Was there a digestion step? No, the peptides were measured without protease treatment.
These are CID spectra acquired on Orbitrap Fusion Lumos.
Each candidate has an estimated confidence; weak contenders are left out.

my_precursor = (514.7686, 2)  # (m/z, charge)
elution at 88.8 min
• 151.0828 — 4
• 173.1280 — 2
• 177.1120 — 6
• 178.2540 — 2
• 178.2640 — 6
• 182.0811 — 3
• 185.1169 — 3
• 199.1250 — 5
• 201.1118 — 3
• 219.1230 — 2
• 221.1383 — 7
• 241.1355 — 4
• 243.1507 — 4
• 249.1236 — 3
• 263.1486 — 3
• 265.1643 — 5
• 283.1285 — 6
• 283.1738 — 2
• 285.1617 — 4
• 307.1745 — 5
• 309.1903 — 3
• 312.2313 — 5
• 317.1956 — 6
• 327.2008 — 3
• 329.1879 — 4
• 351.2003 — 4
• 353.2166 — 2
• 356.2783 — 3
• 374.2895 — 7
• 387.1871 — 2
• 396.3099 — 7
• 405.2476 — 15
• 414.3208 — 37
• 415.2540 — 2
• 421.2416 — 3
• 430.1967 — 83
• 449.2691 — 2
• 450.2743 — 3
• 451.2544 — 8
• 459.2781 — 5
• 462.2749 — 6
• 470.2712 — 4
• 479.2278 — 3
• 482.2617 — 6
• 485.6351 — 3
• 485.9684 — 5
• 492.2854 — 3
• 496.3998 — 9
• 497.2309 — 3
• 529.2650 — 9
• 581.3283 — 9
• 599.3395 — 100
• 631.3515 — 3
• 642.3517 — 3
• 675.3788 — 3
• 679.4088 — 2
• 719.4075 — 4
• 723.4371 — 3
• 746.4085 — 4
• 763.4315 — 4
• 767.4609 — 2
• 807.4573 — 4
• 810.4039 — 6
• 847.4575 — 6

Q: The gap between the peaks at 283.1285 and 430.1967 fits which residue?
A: The residue mass of phenylalanine (F) is 147.0684, which matches the gap of 147.0682.

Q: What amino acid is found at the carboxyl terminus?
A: Y, tyrosine.

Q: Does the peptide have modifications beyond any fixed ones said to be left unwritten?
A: No, none.

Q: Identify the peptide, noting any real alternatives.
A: {"SIADLVFTY": "99%"}

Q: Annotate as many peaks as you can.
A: 599.3395 b6 | 430.1967 y3 | 581.3283 b6-H2O | 529.2650 y4 | 482.2617 b5-H2O | 810.4039 y7-H2O | 847.4575 b8 | 283.1285 y2 | 746.4085 b7 | 249.1236 internal FT | 642.3517 y5 | 182.0811 y1 | 173.1280 a2 | 387.1871 b4